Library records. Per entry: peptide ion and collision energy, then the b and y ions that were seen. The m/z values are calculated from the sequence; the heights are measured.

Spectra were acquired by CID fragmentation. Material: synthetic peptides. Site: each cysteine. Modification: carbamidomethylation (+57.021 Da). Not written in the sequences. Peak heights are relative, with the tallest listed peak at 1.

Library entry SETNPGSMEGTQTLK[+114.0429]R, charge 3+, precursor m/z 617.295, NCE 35
217.0819, 0.08 <b2>
318.1296, 0.03 <b3>
417.2568, 0.04 <y2>
432.1725, 0.04 <b4>
459.2618, 0.02 <y7^2>
523.7831, 0.02 <y8^2>
529.2253, 0.01 <b5>
530.3409, 0.04 <y3>
586.2467, 0.02 <b6>
589.3033, 0.06 <y9^2>
631.3886, 0.05 <y4>
632.8193, 0.04 <y10^2>
661.3301, 0.05 <y11^2>
709.8564, 0.52 <y12^2>
759.4471, 0.04 <y5>
766.8779, 0.12 <y13^2>
817.4017, 1.00 <y14^2>
838.3832, 0.01 <b15^2>
860.4948, 0.01 <y6>
881.9230, 0.03 <y15^2>
917.5163, 0.01 <y7>

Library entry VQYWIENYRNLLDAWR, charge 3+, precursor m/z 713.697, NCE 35
228.1343, 0.04 <b2>
391.1976, 0.02 <b3>
432.2354, 0.02 <y3>
547.2623, 0.03 <y4>
577.2769, 0.01 <b4>
603.8226, 0.01 <y9^2>
660.3464, 0.04 <y5>
683.8306, 0.01 <b10^2>
690.3610, 0.02 <b5>
725.3653, 0.07 <y11^2>
740.3726, 0.03 <b11^2>
781.9073, 0.10 <y12^2>
796.9146, 0.02 <b12^2>
874.9470, 0.21 <y13^2>
956.4786, 1.00 <y14^2>
1020.5079, 0.02 <y15^2>

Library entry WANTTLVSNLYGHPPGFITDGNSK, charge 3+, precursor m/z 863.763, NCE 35
258.1237, 0.02 <b2>
372.1666, 0.03 <b3>
405.2092, 0.05 <y4>
473.2143, 0.03 <b4>
520.2361, 0.01 <y5>
566.7853, 0.09 <y11^2>
574.2620, 0.04 <b5>
621.2839, 0.03 <y6>
635.3148, 0.05 <y12^2>
663.8255, 0.22 <y13^2>
687.3461, 0.05 <b6>
729.3622, 0.02 <b13^2>
734.3679, 0.04 <y7>
745.3572, 0.17 <y14^2>
777.8886, 0.02 <b14^2>
786.4145, 0.05 <b7>
801.8992, 0.04 <y15^2>
826.4150, 0.01 <b15^2>
854.9257, 0.12 <b16^2>
881.4363, 0.01 <y8>
902.4366, 0.83 <y17^2>
928.4600, 0.02 <b17^2>
951.9709, 1.00 <y18^2>
987.4894, 0.02 <b9>
1008.5129, 0.84 <y19^2>
1035.5105, 0.03 <y10>
1059.0367, 0.55 <y20^2>
1093.0393, 0.01 <b20^2>
1100.5735, 0.07 <b10>
1109.5605, 0.31 <y21^2>
1132.5634, 0.18 <y11>
1166.5820, 0.84 <y22^2>
1202.1006, 0.15 <y23^2>
1222.0875, 0.01 <b23^2>
1263.6368, 0.04 <b11>
1326.6437, 0.01 <y13>
1457.7172, 0.02 <b13>

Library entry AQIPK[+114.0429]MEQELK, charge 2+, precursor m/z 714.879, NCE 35
260.1969, 0.02 <y2>
313.1870, 0.05 <b3>
517.2980, 0.02 <y4>
558.7896, 1.00 <y8^2>
615.3315, 0.40 <y9^2>
646.3406, 0.02 <y5>
652.3777, 0.01 <b5>
679.3608, 0.01 <y10^2>
777.3811, 0.03 <y6>
1019.5190, 0.01 <y7>
1116.5718, 0.44 <y8>
1169.5619, 0.01 <b9>
1229.6559, 0.05 <y9>
1282.6460, 0.02 <b10>

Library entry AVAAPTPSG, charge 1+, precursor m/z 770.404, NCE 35
242.1499, 0.03 <b3>
260.1241, 0.34 <y3>
313.1870, 0.10 <b4>
361.1718, 0.02 <y4>
410.2398, 0.02 <b5>
458.2245, 1.00 <y5>
511.2875, 0.50 <b6>
529.2617, 0.50 <y6>
600.2988, 0.23 <y7>
608.3402, 0.01 <b7>
695.3723, 0.13 <b8>

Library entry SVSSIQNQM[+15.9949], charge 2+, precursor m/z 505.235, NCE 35
166.0532, 0.08 <y1>
187.1077, 0.13 <b2>
274.1397, 0.09 <b3>
294.1118, 0.12 <y2>
361.1718, 0.06 <b4>
408.1548, 0.88 <y3>
474.2558, 0.62 <b5>
536.2133, 1.00 <y4>
602.3144, 0.62 <b6>
649.2974, 0.23 <y5>
716.3574, 0.11 <b7>
736.3294, 0.14 <y6>
823.3615, 0.17 <y7>
844.4159, 0.13 <b8>

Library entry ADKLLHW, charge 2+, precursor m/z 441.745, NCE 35
187.0713, 0.06 <b2>
205.0972, 0.37 <y1>
315.1663, 0.06 <b3>
339.7003, 0.43 <b6^2>
342.1561, 0.37 <y2>
348.7132, 1.00 <y5^2>
406.2267, 0.25 <y6^2>
428.2504, 0.21 <b4>
455.2401, 0.22 <y3>
541.3344, 0.21 <b5>
568.3242, 0.39 <y4>
678.3933, 0.87 <b6>
696.4191, 0.34 <y5>
811.4461, 0.03 <y6>